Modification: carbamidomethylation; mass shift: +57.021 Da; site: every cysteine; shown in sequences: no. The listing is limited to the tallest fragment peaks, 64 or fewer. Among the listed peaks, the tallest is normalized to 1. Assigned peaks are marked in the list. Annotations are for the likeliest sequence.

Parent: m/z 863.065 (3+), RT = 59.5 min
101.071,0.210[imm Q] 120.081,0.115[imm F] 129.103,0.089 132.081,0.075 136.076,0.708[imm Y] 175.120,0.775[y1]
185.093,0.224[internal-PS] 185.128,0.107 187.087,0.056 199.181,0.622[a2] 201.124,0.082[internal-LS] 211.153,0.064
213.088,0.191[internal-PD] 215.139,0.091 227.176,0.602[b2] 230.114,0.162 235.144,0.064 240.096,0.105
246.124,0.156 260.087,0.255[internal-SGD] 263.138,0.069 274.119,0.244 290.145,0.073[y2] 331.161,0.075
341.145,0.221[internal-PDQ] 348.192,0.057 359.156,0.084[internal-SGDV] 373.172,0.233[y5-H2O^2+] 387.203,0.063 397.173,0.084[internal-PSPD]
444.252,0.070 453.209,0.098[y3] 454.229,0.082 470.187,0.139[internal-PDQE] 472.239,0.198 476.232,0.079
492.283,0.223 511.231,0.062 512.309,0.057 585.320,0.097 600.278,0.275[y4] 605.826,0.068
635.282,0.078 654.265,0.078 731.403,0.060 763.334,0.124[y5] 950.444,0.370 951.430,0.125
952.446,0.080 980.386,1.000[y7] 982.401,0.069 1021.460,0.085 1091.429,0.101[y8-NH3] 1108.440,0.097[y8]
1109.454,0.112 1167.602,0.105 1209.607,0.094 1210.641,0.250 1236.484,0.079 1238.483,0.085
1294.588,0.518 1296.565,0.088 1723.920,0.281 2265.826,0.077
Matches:
  IILSGDVPSPDQEQQGCYFYDR: 90%
Calculated mass: 2586.1697 Da
Observed mass: 2586.173 Da
Residues the ladder does not order: L3-Q14, G16-C17

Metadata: The sample: material: cell pellet. For digestion, trypsin was used. Measurements were performed with Q Exactive as the instrument.